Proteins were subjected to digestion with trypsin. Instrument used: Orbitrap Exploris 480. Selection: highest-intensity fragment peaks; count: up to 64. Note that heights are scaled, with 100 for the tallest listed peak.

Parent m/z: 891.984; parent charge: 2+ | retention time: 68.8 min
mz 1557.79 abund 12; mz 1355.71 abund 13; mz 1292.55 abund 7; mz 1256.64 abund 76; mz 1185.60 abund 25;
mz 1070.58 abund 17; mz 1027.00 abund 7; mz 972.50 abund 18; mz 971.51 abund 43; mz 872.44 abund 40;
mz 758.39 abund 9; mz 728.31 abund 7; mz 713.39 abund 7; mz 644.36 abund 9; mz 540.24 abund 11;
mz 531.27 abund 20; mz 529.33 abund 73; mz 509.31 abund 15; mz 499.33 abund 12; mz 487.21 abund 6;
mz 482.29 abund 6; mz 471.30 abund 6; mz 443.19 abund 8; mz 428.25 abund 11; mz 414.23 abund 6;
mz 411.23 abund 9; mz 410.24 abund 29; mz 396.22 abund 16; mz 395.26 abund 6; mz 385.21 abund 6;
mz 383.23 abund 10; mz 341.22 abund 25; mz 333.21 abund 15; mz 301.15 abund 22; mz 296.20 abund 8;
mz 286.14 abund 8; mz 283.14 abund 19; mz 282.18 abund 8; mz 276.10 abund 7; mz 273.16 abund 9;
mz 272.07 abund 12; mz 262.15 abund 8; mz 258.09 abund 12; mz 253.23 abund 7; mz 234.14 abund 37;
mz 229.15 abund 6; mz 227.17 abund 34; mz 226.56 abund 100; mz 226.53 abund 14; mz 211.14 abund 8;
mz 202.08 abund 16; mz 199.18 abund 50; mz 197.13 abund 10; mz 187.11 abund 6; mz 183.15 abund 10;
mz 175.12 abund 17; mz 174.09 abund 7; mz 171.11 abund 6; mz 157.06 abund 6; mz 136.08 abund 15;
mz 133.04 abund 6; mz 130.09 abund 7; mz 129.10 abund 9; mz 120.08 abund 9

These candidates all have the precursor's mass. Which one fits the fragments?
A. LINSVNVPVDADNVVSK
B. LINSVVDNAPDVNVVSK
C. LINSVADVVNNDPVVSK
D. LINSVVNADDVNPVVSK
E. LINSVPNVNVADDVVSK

C
Compare the matched b and y ions: 7 for A, 7 for B, 15 for C, 9 for D and 7 for E.

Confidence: 99%
Ions assigned: [(234.14, "y2"), (333.21, "y3"), (529.33, "y5"), (644.36, "y6"), (758.39, "y7"), (872.44, "y8"), (971.51, "y9"), (1070.58, "y10"), (1185.60, "y11"), (1256.64, "y12"), (1355.71, "y13"), (227.17, "b2"), (341.22, "b3"), (428.25, "b4"), (713.39, "b7"), (129.10, "y1-H2O"), (130.09, "y1-NH3"), (410.24, "b4-H2O"), (509.31, "b5-H2O"), (199.18, "a2"), (171.11, "int. VA"), (174.09, "int. NS-CO"), (187.11, "int. SV"), (197.13, "int. PV"), (202.08, "int. NS"), (283.14, "int. NSV-H2O"), (286.14, "int. VAD"), (296.20, "int. PVV"), (301.15, "int. NSV"), (383.23, "int. PVVS"), (385.21, "int. VADV"), (414.23, "int. INSV"), (443.19, "int. VNND")]